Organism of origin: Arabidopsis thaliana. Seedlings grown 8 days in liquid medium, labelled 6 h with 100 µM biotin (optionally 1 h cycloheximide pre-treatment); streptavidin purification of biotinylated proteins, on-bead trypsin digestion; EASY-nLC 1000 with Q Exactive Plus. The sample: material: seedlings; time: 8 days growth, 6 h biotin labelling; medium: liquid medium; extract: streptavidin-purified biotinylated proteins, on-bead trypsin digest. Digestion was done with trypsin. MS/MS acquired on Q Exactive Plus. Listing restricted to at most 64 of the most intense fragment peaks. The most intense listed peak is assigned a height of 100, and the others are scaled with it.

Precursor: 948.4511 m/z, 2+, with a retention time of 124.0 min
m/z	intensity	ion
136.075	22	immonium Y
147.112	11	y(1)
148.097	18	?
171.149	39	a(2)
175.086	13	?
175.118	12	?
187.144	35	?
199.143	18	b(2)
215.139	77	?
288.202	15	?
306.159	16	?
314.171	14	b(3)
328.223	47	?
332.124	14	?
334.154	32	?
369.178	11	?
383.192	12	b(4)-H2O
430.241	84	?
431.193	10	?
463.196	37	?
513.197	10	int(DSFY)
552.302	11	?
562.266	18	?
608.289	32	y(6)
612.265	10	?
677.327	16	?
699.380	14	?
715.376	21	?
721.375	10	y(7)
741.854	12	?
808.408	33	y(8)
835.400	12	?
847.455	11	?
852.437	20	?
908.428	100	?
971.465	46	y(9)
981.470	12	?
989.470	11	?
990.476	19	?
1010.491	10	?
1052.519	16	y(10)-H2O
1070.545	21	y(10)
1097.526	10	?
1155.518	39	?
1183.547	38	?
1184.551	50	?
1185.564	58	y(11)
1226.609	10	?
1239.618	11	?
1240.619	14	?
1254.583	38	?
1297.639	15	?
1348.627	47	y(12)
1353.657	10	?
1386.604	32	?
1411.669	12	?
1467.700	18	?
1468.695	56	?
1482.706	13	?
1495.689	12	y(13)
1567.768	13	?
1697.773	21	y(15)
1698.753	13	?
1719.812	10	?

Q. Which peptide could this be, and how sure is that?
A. VVDSFYDVYSLSTDSAK (secure)

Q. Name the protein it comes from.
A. Serine/threonine-protein kinase EDR1 (EDR1, Q9FPR3), residues 148 to 164; it is shared, with other genes numbering 4.

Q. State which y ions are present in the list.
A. y1, y6, y7, y8, y9, y10, y11, y12, y13 and y15.